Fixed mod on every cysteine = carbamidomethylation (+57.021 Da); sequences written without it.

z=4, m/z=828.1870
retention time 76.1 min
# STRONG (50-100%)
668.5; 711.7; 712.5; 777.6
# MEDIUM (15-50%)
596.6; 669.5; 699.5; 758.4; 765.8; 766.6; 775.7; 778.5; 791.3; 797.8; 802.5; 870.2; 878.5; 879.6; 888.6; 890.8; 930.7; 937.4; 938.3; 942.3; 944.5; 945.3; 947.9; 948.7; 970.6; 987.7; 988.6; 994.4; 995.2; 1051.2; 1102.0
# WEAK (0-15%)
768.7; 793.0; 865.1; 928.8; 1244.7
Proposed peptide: RNELFLDVLESVNLLMSPQGQVLSAHVSGR with an M+1 precursor
Match confidence: 0.60
Close rivals: RNELFLDVLESVN(deam)LLMSPQGQVLSAHVSGR, 0.15
Fragment annotation (best match):
668.5 → y13^2
777.6 → y15^2
878.5 → b15^2
888.6 → b7
890.8 → y17^2
944.5 → b16^2
947.9 → y18^2
970.6 → y27^3 or b8-NH3
987.7 → b17^2 or b8

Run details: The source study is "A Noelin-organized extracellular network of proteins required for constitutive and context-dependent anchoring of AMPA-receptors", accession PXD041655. Organisms in this study: Mus musculus and Rattus norvegicus. Conditions of this sample: method: Orbitrap Elite, nanoLC-MS/MS, CID top-10, positive; genotype: wild type; treatment: affinity purification with anti-GluA1-4 antibody mix. Protein cleavage by trypsin. Ions fragmented via CID. Fragment m/z values are accurate only to about 0.5.